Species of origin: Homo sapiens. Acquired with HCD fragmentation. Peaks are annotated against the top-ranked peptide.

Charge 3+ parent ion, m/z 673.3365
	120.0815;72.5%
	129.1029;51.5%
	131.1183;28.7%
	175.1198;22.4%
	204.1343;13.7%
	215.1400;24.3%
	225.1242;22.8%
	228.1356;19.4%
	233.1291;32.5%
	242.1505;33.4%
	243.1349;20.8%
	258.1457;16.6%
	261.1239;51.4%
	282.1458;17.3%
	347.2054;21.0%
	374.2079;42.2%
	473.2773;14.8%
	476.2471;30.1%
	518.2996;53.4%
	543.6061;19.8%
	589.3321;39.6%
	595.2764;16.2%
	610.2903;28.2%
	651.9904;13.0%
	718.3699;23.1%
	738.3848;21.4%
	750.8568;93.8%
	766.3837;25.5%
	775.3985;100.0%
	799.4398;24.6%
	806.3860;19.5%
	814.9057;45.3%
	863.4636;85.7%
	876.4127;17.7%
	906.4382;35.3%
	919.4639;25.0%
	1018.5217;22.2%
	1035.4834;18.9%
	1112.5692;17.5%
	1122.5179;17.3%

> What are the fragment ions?
y1+ +R (175.1198), y3+ +AT (347.2054), y4+ +E (476.2471), y5+ +L (589.3321), y6+ +E (718.3699), y7+ +G (775.3985), y8+ +M (906.4382), y9+ +E (1035.4834), y10+ +S (1122.5179), y11++ +P (610.2903), y14++ +PPS (750.8568), b2+ +KE (258.1457), b4+ +LF (518.2996), b7+ +PPS (799.4398), b10+ +PSE (1112.5692), internal-EL-CO (215.1400), internal-EL-H2O (225.1242), internal-EL (243.1349), internal-PPS (282.1458), internal-PPSPSE (595.2764), imm. F (120.0815)

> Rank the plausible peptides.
{"KELFPPSPSEMGELEATR": "99%"}

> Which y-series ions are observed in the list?
y1, y3, y4, y5, y6, y7, y8, y9, y10, y11 and y14.

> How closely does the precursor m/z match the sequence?
We calculate m/z 673.3348, so the error is +2.5 ppm.